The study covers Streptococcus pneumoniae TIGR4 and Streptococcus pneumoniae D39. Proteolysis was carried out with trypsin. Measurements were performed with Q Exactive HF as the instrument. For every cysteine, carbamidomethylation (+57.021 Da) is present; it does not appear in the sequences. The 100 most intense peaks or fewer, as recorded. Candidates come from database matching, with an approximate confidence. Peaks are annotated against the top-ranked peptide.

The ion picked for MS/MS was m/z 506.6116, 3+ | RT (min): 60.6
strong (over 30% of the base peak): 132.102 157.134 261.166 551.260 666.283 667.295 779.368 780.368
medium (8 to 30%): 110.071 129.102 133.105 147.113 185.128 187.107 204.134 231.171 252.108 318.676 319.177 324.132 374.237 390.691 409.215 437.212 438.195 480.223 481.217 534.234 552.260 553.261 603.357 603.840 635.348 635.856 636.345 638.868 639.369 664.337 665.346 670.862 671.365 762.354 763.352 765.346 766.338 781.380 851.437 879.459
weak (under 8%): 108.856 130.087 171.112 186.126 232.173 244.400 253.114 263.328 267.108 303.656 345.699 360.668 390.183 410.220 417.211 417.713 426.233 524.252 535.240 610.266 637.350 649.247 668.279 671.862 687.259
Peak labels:
  147.113 y1
  204.134 y2
  374.237 y4
  426.233 y11(3+)
  185.128 b2
  129.102 y1-H2O
  130.087 y1-NH3
  187.107 y2-NH3
  157.134 a2
Proposed peptide: LAGM(+15.99)RPIM(+15.99)LELGGK (0.90)
PTMs: oxidation on M4 and oxidation on M8; Elemental formula: C65H116N18O19S2; Monoisotopic mass: 1516.8106 Da; Error: +1.6 ppm; Bonds covered: 5 of 13; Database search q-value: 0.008; Protein's organism: Streptococcus pneumoniae; Residues the ladder does not order: L1-A2, M4-E10, L11-G12